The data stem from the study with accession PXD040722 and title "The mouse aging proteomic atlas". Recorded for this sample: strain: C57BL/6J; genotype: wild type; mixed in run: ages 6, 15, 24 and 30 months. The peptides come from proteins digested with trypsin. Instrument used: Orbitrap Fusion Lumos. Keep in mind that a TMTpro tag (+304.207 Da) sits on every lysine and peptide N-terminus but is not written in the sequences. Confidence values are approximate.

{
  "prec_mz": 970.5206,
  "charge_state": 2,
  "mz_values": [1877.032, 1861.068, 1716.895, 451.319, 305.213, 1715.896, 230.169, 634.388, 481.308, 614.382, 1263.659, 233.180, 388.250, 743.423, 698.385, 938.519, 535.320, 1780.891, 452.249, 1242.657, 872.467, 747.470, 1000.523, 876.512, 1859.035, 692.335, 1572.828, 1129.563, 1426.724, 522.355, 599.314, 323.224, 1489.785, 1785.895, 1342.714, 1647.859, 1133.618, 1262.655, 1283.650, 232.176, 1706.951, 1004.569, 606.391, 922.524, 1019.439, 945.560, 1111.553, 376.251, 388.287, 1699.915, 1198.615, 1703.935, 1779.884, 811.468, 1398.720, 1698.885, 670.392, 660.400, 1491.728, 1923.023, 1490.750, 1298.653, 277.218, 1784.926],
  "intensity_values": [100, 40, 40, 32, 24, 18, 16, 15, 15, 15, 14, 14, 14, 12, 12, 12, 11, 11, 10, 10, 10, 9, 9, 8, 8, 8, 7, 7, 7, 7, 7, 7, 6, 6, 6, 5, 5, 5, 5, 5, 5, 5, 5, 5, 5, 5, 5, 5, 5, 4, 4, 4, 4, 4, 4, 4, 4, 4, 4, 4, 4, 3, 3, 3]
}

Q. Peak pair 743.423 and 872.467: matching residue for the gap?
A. Gap: 129.044 | Match: glutamate (E) | Residue mass: 129.043

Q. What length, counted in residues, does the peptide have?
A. 10 residues in total.

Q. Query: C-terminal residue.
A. K = lysine.

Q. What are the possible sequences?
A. M[Oxidation]FVLEQEEYK 99%

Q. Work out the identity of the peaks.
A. 305.213 -> whole tag | 451.319 -> y1 | 452.249 -> b1 | 535.320 -> b2-CH4SO | 599.314 -> b2 | 614.382 -> y2 | 634.388 -> b3-CH4SO | 670.392 -> a3 | 698.385 -> b3 | 743.423 -> y3 | 747.470 -> b4-CH4SO | 811.468 -> b4 | 872.467 -> y4 | 876.512 -> b5-CH4SO | 938.519 -> precursor-CH4SO²⁺ | 1000.523 -> y5 | 1004.569 -> b6-CH4SO | 1111.553 -> y6-H2O | 1129.563 -> y6 | 1133.618 -> b7-CH4SO | 1242.657 -> y7 | 1262.655 -> b8-CH4SO

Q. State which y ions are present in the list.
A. y1, y2, y3, y4, y5, y6 and y7.

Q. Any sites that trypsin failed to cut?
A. None were missed.

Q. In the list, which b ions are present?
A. b1, b2, b3 and b4.